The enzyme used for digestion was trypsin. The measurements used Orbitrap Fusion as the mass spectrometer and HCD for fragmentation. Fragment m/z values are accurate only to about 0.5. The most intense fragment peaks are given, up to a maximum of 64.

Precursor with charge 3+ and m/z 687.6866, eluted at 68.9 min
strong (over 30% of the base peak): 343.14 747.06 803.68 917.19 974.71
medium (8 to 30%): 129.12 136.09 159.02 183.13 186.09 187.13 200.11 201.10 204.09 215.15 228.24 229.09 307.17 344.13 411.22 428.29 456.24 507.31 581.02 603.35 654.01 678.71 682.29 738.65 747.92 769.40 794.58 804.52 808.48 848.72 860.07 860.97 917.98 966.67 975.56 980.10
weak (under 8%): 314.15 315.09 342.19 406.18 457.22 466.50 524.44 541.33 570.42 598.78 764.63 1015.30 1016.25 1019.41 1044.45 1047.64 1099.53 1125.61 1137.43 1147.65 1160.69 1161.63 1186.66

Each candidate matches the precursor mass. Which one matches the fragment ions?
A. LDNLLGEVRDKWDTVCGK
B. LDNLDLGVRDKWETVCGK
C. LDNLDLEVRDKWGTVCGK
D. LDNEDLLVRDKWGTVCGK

Answer A: LDNLLGEVRDKWDTVCGK. Ion matches (b and y): 15 for A, 12 for B, 11 for C and 9 for D.

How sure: 0.99
Annotation:
803.68: y14 2+
747.06: y13 2+
974.71: y17 2+
917.19: y16 2+
343.14: b3
860.07: y15 2+
456.24: b4
229.09: b2
129.12: y1-H2O
201.10: a2
654.01: y11 2+
307.17: y3
808.48: y7
507.31: y5
186.09: y2-H2O
794.58: y14-H2O 2+
204.09: y2
159.02: immonium W
457.22: b4 isotope
315.09: a3
541.33: a5
406.18: y4
1125.61: b10